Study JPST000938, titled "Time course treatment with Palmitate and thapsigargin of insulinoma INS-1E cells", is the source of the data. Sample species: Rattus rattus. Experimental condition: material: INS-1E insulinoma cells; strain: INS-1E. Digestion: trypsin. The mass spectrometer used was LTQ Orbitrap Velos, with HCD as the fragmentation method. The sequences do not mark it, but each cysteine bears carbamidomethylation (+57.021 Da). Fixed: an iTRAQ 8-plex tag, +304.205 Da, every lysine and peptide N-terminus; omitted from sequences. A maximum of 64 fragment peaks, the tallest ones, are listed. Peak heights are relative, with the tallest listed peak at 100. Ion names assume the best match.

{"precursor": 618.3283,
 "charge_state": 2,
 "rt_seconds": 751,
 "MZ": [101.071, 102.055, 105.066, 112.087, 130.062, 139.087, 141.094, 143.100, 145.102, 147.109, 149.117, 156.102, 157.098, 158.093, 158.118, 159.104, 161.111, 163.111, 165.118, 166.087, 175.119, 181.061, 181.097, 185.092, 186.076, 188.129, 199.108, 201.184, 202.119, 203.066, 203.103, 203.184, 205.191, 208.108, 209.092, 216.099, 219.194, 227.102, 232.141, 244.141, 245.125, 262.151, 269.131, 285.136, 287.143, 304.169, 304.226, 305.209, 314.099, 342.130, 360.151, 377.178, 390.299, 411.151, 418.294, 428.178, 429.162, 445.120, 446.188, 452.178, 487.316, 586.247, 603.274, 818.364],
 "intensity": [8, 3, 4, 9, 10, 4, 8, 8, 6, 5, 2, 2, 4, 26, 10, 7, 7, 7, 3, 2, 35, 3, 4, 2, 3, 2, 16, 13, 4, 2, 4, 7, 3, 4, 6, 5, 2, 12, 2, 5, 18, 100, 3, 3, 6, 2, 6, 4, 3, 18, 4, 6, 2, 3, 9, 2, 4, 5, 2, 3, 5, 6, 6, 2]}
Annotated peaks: immonium Q (101.071), immonium E (102.055), immonium R-17 (112.087), y1-17 (158.093), y1 (175.119), internal PE-28 (199.108), internal DS (203.066), internal PE-18 (209.092), internal SQ (216.099), internal PE (227.102), y2-18 (244.141), y2-17 (245.125), y2 (262.151), cleaved tag (305.209), internal PED (342.130), y3-17 (360.151), y3 (377.178), a1 (390.299), b1 (418.294), internal PEDS (429.162), b2-18 (487.316), y5-17 (586.247), y5 (603.274), y7 (818.364)
Putative IDs:
1) ISQPEDSR, probability 99%
Chemical formula: C44[13C]7H86N15[15N]O19 | Error: -3.2 ppm | Backbone bonds with an ion: 5 of 7 | Order not fixed by the main ion series: S2-Q3, P4-E5